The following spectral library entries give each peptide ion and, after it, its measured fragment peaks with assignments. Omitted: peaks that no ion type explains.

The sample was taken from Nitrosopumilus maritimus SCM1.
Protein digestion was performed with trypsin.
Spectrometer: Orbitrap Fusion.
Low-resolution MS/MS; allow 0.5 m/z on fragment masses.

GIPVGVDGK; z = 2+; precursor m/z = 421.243
475.3, 1000 [y5]; 336.3, 845 [y7²⁺]; 143.2, 707 [a2]; 204.2, 544 [y2]; 574.4, 506 [y6]; 671.4, 493 [y7]
476.3, 219 [y5 isotope]; 129.2, 215 [y1-H2O]; 319.2, 211 [y3]; 672.4, 174 [y7 isotope]; 575.4, 144 [y6 isotope]; 412.3, 128 [precursor-H2O²⁺]
171.2, 102 [b2]; 147.2, 97 [y1]; 186.2, 64 [y2-H2O]; 457.3, 55 [y5-H2O]; 653.4, 53 [y7-H2O]; 418.3, 50 [y4]
301.2, 49 [y3-H2O]; 339.3, 42 [a4]; 268.2, 39 [b3]
Est. probability: 99%

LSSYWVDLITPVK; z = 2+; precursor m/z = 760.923
964.6, 1000 [b8]; 1070.7, 888 [y9]; 884.6, 721 [y8]; 785.5, 586 [y7]; 444.3, 545 [y4]; 343.3, 420 [y3]
1077.7, 371 [b9]; 965.6, 348 [b8 isotope]; 1071.6, 335 [y9 isotope]; 270.2, 329 [b3-H2O]; 1320.8, 281 [y11]; 1233.7, 268 [y10]
885.5, 250 [y8 isotope]; 201.1, 237 [b2]; 670.5, 208 [y6]; 159.1, 198 [imm W]; 1407.8, 194 [y12]; 1321.8, 182 [y11 isotope]
557.4, 178 [y5]; 136.1, 177 [imm Y]; 786.5, 156 [y7 isotope]; 1408.8, 156 [y12 isotope]; 288.2, 128 [b3]; 1234.7, 123 [y10 isotope]
147.1, 112 [y1]; 173.2, 109 [a2]; 637.3, 90 [b5]; 433.3, 86 [b4-H2O]; 609.3, 85 [a5]; 445.3, 82 [y4 isotope]
617.4, 80 [y10²⁺]; 1078.6, 77 [b9 isotope]; 183.2, 71 [b2-H2O]; 423.3, 71 [a4]
Est. probability: 99%

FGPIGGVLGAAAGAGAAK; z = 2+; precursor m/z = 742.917
1070.7, 1000 [y14]; 857.5, 846 [y11]; 851.5, 671 [b10-H2O]; 1071.7, 446 [y14 isotope]; 1013.6, 344 [y13]; 852.5, 329 [b10-H2O isotope]
387.3, 303 [a4]; 858.5, 291 [y11 isotope]; 1014.6, 216 [y13 isotope]; 956.6, 188 [y12]; 302.2, 187 [b3]; 616.4, 183 [y8]
474.4, 171 [y6]; 640.9, 170 [y16²⁺]; 129.2, 158 [y1-H2O]; 600.3, 149 [a7]; 201.2, 138 [y2-NH3]; 687.4, 129 [y9]
628.4, 129 [b7]; 200.1, 124 [y2-H2O]; 346.2, 123 [y4]; 147.1, 117 [y1]; 545.3, 112 [y7]; 444.4, 106 [a5]
1183.7, 104 [y15]; 669.4, 103 [y17²⁺ or y9-H2O]
Est. probability: 99%

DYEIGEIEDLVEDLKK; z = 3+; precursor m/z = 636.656
251.1, 1000 [a2]; 1088.6, 285 [y9]; 279.1, 267 [b2]; 694.4, 259 [y12²⁺ or b12-H2O²⁺]; 408.2, 206 [b3]; 959.6, 180 [y8]
1201.7, 163 [y10]; 1089.6, 160 [y9 isotope]; 750.9, 147 [y13²⁺]; 632.5, 137 [y5]; 815.4, 126 [y14²⁺]; 731.4, 119 [y6]
960.5, 116 [y8 isotope]; 1387.8, 111 [y12]; 806.5, 110 [y14-H2O²⁺]; 1202.6, 90 [y10 isotope]; 601.4, 86 [y10²⁺]; 844.5, 74 [y7]
1388.9, 58 [y12 isotope]; 147.1, 51 [y1]; 388.3, 49 [y3]; 275.2, 49 [y2]; 732.5, 47 [y6 isotope]; 503.3, 45 [y4]
1070.6, 37 [y9-H2O]; 390.1, 34 [b3-H2O]; 614.3, 30 [y5-H2O]; 409.1, 29 [b3 isotope]; 633.4, 29 [y5 isotope]
Est. probability: 99%

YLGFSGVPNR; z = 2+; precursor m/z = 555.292
833.5, 1000 [y8]; 249.2, 686 [a2]; 834.5, 502 [y8 isotope]; 629.4, 392 [y6]; 386.2, 256 [y3]; 277.2, 209 [b2]
542.3, 179 [y5]; 157.1, 149 [y1-H2O]; 334.2, 146 [b3]; 630.3, 133 [y6 isotope]; 776.4, 101 [y7]; 369.2, 83 [y3-NH3]
946.5, 81 [y9]; 485.4, 77 [y4]; 546.3, 69 [precursor-H2O²⁺]; 260.2, 68 [b2-NH3]; 387.2, 62 [y3 isotope]; 120.1, 60 [imm F]
777.5, 56 [y7 isotope]; 543.4, 55 [y5 isotope]; 453.3, 47 [a4]
Est. probability: 99%